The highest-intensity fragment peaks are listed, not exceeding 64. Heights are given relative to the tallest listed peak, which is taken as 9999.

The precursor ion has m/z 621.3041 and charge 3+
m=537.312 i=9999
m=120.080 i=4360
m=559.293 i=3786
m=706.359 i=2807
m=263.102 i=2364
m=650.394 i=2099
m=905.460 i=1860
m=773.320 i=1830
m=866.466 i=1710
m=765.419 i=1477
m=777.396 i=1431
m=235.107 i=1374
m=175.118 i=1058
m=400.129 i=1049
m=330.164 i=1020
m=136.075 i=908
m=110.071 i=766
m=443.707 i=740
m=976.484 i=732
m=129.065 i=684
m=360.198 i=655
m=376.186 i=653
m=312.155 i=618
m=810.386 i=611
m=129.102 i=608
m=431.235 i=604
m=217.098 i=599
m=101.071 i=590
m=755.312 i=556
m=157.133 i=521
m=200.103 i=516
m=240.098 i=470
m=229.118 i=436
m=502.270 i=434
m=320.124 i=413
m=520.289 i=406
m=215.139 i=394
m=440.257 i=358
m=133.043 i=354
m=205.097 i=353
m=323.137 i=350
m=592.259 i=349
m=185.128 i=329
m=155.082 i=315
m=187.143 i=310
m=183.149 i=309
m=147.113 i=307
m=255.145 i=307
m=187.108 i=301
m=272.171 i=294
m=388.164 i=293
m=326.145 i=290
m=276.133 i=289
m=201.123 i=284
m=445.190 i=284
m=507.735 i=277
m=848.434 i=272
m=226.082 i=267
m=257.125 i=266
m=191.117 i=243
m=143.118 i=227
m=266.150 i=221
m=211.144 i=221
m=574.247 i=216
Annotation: 175.118 = y1 | 360.198 = y3 | 431.235 = y4 | 502.270 = y5 | 559.293 = y6 | 706.359 = y7 | 777.396 = y8 | 848.434 = y9 | 905.460 = y10 | 976.484 = y11 | 773.320 = b6 | 240.098 = b2-H2O | 400.129 = b3-H2O | 755.312 = b6-H2O | 200.103 = int AGA | 257.125 = int AGQ | 276.133 = int AFG | 388.164 = int C(cam)LN | 101.071 = Q immonium | 120.080 = F immonium | 133.043 = C(cam) immonium
Call: EQC(cam)LNQLAGAAFGAAGQR [confident, 99%]
Mods: carbamidomethylation on C3 | Formula: C77H124N26O26S | Monoisotopic mass: 1860.8901 Da | Mass error: +0.2 ppm | Bonds covered: 11 of 17 | Observed mass: 1860.890 Da | Residues whose order the peaks leave open: E1-Q6, G16-Q17

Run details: Cleaved with trypsin. The instrument used was Q Exactive. Multiply charged fragments may be listed at their singly charged m/z, since the data were charge-deconvoluted.